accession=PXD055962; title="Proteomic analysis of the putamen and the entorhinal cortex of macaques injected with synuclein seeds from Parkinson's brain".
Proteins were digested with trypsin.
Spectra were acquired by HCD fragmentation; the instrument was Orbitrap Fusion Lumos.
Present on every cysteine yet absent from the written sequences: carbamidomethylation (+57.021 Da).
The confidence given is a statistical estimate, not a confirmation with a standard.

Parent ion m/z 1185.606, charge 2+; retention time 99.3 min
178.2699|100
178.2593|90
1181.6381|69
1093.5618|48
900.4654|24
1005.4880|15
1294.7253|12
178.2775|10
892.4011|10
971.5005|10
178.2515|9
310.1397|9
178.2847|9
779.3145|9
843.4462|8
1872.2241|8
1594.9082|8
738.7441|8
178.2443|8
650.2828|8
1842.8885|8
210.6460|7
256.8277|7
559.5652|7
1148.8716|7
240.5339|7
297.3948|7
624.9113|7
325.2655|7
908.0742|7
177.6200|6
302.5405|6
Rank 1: [Acetyl]-AAPPDPQDELLPLAGPGSQWLR (prob. 0.90)
Mods: acetylation on the N-terminus
Chemical formula: C107H164N28O33
Matched intensity: 32%
Bonds covered: 6 of 21
Ion assignments: y11 = 1181.6381, y20++ = 1093.5618, y8 = 900.4654, y12 = 1294.7253, y9 = 971.5005, internal-PPD = 310.1397, y7 = 843.4462